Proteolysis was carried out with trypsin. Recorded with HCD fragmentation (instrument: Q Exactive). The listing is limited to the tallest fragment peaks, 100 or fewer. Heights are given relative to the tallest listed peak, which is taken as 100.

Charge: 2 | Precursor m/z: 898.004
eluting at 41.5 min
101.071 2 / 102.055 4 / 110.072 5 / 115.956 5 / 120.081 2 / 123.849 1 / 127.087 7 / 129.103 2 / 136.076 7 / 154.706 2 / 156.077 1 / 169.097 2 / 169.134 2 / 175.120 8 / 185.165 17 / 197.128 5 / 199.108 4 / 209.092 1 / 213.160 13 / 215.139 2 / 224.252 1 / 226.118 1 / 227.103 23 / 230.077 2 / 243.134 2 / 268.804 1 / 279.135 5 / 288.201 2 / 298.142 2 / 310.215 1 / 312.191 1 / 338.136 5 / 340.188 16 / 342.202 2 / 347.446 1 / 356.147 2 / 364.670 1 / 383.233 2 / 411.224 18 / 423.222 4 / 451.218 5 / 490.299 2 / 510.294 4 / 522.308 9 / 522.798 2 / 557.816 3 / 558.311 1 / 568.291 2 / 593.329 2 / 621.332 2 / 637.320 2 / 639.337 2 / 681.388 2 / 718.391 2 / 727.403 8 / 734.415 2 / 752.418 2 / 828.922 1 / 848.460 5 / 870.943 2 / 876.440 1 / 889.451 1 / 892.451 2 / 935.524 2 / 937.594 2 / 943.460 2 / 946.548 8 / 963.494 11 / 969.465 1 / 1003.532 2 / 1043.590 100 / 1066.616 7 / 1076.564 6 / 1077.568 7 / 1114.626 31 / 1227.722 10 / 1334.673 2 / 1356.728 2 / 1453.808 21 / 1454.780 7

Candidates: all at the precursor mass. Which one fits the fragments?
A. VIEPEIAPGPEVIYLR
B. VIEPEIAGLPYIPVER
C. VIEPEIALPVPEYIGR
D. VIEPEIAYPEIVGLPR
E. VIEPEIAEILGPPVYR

The answer is A, VIEPEIAPGPEVIYLR. Match counts for b and y ions: 17 for A, 14 for B, 15 for C, 14 for D and 14 for E.

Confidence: confident, 99%
Assignments:
102.055 → imm E
136.076 → imm Y
169.097 → int. AP
175.120 → y(1)
185.165 → a(2)
199.108 → int. EP-CO
209.092 → int. EP-H2O
213.160 → b(2)
215.139 → int. IE-CO
226.118 → int. APG
227.103 → int. EP
243.134 → int. IE
288.201 → y(2)
338.136 → int. EPE-H2O
340.188 → int. IEP
342.202 → b(3)
356.147 → int. EPE
411.224 → int. PEIA
557.816 → y(10)(2+)
568.291 → b(5)
593.329 → int. PGPEVI
681.388 → b(6)
718.391 → y(13)-H2O(2+)
727.403 → y(13)(2+)
734.415 → b(7)-H2O
752.418 → b(7)
848.460 → y(15)(2+)
946.548 → y(8)
1003.532 → b(10)
1043.590 → y(9)
1114.626 → y(10)
1227.722 → y(11)
1356.728 → y(12)
1453.808 → y(13)